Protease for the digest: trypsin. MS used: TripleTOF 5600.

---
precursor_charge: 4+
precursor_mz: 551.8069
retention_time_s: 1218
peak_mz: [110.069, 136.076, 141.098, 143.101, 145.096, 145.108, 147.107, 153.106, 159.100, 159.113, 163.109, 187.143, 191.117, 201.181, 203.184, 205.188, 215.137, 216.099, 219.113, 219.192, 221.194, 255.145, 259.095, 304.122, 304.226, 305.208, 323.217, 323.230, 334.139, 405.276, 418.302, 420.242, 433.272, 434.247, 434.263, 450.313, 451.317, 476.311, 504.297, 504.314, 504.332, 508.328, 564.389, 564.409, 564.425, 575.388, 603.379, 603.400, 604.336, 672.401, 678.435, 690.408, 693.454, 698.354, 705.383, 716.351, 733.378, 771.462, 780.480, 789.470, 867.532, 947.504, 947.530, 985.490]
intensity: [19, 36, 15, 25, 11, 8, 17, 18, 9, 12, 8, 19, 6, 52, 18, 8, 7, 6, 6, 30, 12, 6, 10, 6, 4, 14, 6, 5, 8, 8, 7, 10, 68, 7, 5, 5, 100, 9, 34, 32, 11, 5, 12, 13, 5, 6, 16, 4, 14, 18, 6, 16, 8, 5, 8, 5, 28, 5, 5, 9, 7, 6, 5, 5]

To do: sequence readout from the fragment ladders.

The precursor at m/z 551.8069, charge 4+, has a neutral mass of 2203.198 Da.

y ladder as read from the C-terminus, with water plus a proton (19.018) as the base:
y1 451.317: +432.299 = K(+304.21)
y2 564.409: +113.092 = L/I
y3 693.454: +129.045 = E
y4 780.480: +87.026 = S
Going from the last y ion to the whole peptide (MH+): 1423.73 = a gap of unknown composition

From a start of one proton (1.007), the b ions read from the N-terminal end:
b1 433.272: +432.265 = Q with the terminal +304.21
b2 504.314: +71.042 = A
b3 603.379: +99.065 = V
b4 690.408: +87.029 = S
b5 789.470: +99.062 = V

From b 789.470, y 780.480 and the neutral mass: 635.26 = a gap of unknown composition

Result: (itraq8)-QAVSV<gap 635.26>SELK(itraq8), incomplete where a mass is shown. Read L as L or I.

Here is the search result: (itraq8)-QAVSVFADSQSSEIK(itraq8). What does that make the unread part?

FADSQS weighs 635.255, for the gap of 635.26.
Peptide mass: 2203.195 Da (calculated).

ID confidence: 99%
Interpreted peaks: internal-FAD = 334.139 | a1 = 405.276 | b1 = 433.272 | y5 2+ = 434.263 | y1 = 451.317 | a2 = 476.311 | b2 = 504.314 | y2 = 564.409 | a3 = 575.388 | b3 = 603.379 | b4-H2O = 672.401 | b4 = 690.408 | y3 = 693.454 | b5-H2O = 771.462 | y4 = 780.480 | b5 = 789.470